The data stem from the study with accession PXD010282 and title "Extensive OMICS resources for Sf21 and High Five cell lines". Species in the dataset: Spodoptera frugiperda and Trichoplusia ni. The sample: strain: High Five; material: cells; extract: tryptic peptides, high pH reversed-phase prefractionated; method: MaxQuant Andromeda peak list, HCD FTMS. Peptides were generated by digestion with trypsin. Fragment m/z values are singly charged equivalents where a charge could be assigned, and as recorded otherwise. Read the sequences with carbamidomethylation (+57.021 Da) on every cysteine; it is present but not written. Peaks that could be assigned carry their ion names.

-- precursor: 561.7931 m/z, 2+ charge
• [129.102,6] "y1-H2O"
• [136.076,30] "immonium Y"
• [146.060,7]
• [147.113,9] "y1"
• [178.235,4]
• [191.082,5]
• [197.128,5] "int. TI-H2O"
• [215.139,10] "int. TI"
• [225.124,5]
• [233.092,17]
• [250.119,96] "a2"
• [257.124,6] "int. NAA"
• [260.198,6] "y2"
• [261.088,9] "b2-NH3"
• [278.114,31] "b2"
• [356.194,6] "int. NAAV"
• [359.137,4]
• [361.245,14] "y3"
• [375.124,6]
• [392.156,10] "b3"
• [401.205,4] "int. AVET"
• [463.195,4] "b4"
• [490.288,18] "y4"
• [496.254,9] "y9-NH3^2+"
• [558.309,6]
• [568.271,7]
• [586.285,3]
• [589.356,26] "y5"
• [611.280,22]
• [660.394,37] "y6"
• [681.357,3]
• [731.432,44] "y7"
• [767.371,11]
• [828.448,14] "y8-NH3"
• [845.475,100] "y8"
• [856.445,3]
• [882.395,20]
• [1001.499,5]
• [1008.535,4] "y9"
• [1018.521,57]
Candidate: NYNAAVETIK (99%)
Molecular formula: C49H79N13O17
Calculated mass: 1121.5717 Da
Backbone bonds with an ion: 9 of 9
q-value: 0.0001
From protein: (3R)-3-hydroxyacyl-CoA dehydrogenase (LOC113494539, A0A7E5VKA9)
Organism: Trichoplusia ni
Observed mass: 1121.572 Da